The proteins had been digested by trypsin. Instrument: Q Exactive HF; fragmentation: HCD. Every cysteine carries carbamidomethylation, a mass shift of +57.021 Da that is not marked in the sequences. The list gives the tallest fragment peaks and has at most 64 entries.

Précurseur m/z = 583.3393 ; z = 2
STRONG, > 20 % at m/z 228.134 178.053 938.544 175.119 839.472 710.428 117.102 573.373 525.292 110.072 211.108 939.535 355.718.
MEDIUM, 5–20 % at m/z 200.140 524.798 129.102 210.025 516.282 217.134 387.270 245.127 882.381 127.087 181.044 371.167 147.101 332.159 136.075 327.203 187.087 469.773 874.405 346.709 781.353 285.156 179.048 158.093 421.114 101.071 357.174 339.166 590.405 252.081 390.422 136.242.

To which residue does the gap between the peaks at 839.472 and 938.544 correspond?
Difference 99.072, in line with valine (V) (residue mass 99.068).

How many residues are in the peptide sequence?
10 residues in total.

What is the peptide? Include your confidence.
VQVEHSVLVR (very strong, 99%)

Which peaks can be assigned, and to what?
228.134 b2; 938.544 y8; 175.119 y1; 839.472 y7; 710.428 y6; 573.373 y5; 525.292 y9-NH3++; 110.072 immonium H; 211.108 b2-NH3; 355.718 y6++; 200.140 a2; 524.798 y9-H2O++; 387.270 y3; 332.159 b6-NH3++; 327.203 b3; 469.773 y8++; 346.709 y6-H2O++; 158.093 y1-NH3; 101.071 immonium Q; 357.174 QVE internal; 339.166 QVE-H2O internal

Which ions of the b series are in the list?
b2 and b3.

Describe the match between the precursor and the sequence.
The theoretical m/z is 583.3380, which gives an error of +2.2 ppm.

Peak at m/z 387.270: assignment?
m/z: 387.270 | Ion: y3 | Description: the last 3 residues (LVR), charge 1+

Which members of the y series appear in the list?
y1, y3, y5, y6, y7 and y8.